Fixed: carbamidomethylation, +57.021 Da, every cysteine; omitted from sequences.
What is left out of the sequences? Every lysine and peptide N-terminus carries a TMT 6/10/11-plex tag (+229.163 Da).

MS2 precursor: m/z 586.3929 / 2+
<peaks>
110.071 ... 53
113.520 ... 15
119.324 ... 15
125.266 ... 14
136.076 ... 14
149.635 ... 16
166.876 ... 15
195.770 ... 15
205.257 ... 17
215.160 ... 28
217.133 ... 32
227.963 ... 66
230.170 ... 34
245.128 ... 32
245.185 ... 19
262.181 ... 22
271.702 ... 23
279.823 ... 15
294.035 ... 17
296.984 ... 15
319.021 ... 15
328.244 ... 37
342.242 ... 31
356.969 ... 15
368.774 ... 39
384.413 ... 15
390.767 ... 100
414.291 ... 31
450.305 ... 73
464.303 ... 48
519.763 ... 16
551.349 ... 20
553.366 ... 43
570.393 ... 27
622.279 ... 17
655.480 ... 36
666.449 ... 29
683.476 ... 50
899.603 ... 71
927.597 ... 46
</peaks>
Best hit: RAIIPFLL
Match probability: 0.90
Chemical formula: C55[13C]4H99N12[15N]O11
Theoretical neutral mass: 1170.7692 Da
Precursor error: +1.8 ppm
Explained intensity: 43%
Protein match: Polyprenal reductase (CG7840, Q9VLP9)
Neutral mass: 1170.771 Da
Order not shown by the fragments: R1-I3
Ions assigned:
230.170,whole tag
245.185,y2
342.242,b4^2
390.767,b5^2
464.303,b6^2
553.366,b3-NH3
570.393,b3
655.480,a4
666.449,b4-NH3
683.476,b4
899.603,a6
927.597,b6

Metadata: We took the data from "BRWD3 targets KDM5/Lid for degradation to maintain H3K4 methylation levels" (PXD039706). The analysed material came from Drosophila melanogaster. Recorded for this sample: material: embryos; time: 18-24 h after egg laying; extract: anti-HA immunoprecipitation; mixed conditions: BRWD3-HA IP and Oregon-R control IP, 3 replicates each. Digestion of the proteins employed trypsin. Instrument = Orbitrap Fusion; fragmentation = HCD.